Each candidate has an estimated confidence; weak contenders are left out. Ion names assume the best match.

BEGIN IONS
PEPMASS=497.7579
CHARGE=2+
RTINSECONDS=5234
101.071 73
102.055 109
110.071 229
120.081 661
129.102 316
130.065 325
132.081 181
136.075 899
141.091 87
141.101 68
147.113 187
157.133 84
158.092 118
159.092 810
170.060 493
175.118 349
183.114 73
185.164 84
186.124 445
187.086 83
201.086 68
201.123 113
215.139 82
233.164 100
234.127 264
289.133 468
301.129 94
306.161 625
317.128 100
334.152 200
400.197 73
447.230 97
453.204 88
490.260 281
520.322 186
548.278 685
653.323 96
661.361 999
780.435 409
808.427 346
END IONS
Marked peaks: 120.081 -> imm F | 158.092 -> y1-NH3 | 159.092 -> imm W | 175.118 -> y1 | 215.139 -> internal LT | 306.161 -> a2 | 334.152 -> b2 | 447.230 -> b3 | 548.278 -> b4 | 661.361 -> y6 | 808.427 -> y7
Putative peptide: WFLTTGNR [99%]
Monoisotopic mass: 993.5032 Da; Matched intensity: 45%; Backbone bonds with an ion: 5 of 7; Measured neutral mass: 993.501 Da

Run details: Protein digestion was performed with trypsin. Which instrument and fragmentation? Q Exactive HF and HCD.